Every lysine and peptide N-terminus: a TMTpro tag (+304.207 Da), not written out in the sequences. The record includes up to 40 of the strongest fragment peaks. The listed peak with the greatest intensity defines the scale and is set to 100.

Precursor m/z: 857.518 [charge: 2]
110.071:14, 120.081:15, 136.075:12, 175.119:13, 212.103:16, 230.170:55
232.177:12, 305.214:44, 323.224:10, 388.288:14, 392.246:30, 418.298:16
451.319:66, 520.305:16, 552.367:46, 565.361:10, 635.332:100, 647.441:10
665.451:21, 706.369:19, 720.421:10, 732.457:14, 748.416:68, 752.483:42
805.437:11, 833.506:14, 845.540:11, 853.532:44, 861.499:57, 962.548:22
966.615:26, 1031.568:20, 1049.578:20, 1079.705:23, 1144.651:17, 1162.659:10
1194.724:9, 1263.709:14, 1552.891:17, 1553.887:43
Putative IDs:
1) SQDLLTSLTK - 99%
Modified residues: only the fixed ones | Chemical formula: C63[13C]14H134N14[15N]4O24 | Theoretical neutral mass: 1713.0169 Da | Matched intensity: 71% | Source protein: Cytochrome P450 2F2 (Cyp2f2, P33267) | Residues: 48-57 | Stretches of unproven order: none
Fragment matches: 451.32 (y1) | 552.37 (y2) | 665.45 (y3) | 752.48 (y4) | 853.53 (y5) | 966.62 (y6) | 1079.71 (y7) | 1194.72 (y8) | 392.25 (b1) | 520.31 (b2) | 635.33 (b3) | 748.42 (b4) | 861.50 (b5) | 962.55 (b6) | 1049.58 (b7) | 1162.66 (b8) | 1263.71 (b9) | 647.44 (y3-H2O) | 1031.57 (b7-H2O) | 1144.65 (b8-H2O) | 720.42 (a4) | 833.51 (a5) | 305.21 (tag ion)

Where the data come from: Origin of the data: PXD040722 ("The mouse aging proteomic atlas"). The sample was obtained from Mus musculus. Recorded for this sample: strain: C57BL/6J; genotype: wild type; mixed in run: ages 6, 15, 24 and 30 months. Digested with trypsin. MS instrument: Orbitrap Fusion Lumos.